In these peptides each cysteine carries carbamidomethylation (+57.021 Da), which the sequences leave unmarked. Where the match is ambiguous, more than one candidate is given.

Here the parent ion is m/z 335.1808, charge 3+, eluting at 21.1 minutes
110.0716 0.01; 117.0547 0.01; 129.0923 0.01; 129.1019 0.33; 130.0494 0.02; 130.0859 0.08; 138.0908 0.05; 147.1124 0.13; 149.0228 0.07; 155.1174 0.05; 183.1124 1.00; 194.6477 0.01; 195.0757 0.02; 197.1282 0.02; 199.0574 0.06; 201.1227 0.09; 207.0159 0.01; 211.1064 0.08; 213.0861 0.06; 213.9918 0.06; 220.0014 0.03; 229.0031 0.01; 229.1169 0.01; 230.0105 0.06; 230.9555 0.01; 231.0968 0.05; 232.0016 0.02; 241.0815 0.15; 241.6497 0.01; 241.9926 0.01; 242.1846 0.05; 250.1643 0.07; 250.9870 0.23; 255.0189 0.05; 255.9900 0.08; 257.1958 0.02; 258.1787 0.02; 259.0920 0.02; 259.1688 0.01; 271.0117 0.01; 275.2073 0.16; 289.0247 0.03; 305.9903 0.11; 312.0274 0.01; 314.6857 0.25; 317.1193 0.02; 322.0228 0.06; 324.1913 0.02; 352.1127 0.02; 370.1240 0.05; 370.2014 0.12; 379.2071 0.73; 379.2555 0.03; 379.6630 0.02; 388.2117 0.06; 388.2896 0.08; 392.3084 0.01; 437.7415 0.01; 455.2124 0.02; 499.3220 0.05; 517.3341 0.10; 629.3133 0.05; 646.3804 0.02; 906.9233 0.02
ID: EVEEEIKK
Estimated confidence: 0.99
Modified residues: none
Matched intensity: 45%
Fragment ions: 129.1019 = y1-H2O, 130.0859 = y1-NH3, 147.1124 = y1, 194.6477 = y3^2, 201.1227 = a2, 211.1064 = b2-H2O, 229.1169 = b2, 250.1643 = y4-H2O^2, 257.1958 = y2-H2O, 258.1787 = y2-NH3, 259.1688 = y4^2, 275.2073 = y2, 314.6857 = y5-H2O^2, 379.2071 = y6-H2O^2, 388.2117 = y6^2, 388.2896 = y3, 437.7415 = y7^2, 499.3220 = y4-H2O, 517.3341 = y4, 646.3804 = y5

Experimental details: Taxon: Homo sapiens. Enzyme: trypsin. Acquired with HCD fragmentation.